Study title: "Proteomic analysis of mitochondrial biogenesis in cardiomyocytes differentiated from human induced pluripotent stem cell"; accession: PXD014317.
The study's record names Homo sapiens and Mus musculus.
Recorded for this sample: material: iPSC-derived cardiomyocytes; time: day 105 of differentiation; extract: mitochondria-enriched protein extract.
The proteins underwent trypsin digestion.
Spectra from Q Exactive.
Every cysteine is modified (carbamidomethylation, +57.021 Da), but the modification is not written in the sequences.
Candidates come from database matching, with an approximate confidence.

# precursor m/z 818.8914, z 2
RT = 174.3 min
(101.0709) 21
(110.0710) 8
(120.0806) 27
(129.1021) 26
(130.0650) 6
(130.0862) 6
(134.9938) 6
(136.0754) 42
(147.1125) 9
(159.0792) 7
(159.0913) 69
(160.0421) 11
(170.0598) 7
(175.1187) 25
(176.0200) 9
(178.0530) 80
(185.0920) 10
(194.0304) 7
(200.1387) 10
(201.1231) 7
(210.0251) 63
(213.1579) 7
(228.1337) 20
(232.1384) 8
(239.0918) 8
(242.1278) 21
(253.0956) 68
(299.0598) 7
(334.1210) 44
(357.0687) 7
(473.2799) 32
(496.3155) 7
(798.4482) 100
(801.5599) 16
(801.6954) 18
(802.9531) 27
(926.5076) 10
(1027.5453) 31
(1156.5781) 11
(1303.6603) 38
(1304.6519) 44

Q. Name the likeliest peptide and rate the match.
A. WM[+15.9949]FETQPLDQLGR (firm)

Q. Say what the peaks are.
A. 175.1187: y1; 232.1384: y2; 473.2799: y4; 798.4482: y7; 926.5076: y8; 1027.5453: y9; 1156.5781: y10; 1303.6603: y11; 334.1210: b2; 101.0709: Q immonium; 120.0806: F immonium; 159.0913: W immonium